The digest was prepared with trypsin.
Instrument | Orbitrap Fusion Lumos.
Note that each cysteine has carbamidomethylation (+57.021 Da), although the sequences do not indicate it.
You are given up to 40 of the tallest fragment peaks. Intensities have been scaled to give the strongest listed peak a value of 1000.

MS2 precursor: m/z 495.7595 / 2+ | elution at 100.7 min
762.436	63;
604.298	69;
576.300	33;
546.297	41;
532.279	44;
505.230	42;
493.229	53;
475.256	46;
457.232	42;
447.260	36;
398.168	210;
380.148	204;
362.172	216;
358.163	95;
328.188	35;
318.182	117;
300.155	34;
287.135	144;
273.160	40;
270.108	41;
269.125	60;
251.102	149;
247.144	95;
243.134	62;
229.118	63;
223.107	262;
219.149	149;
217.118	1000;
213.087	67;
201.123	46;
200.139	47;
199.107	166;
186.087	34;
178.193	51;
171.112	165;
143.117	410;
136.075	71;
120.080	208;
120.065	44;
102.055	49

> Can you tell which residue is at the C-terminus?
It is threonine (T).

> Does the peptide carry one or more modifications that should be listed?
No modifications to list.

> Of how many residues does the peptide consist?
It has 9 residues.

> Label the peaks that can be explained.
y1+ +T 120.065
y2+ +P 217.118
b2+ +AV 171.112
b3+ +F 318.182
b5+ +VD 532.279
y1-H2O+ 102.055
y2-H2O+ 199.107
a2+ 143.117
int DL-CO 201.123
int VF-CO 219.149
int DL 229.118
int LE 243.134
int VF 247.144
int VDL 328.188
int DLE 358.163
int FVD 362.172
int VDLE 457.232
int FVDL 475.256
immonium F 120.080

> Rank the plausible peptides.
AVFVDLEPT
ID confidence: 99%
Not ruled out: none in contention

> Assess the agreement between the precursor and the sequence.
Compared with the calculated m/z (495.7608), the error amounts to -2.5 ppm.

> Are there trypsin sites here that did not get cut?
None.

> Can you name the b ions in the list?
b2, b3 and b5.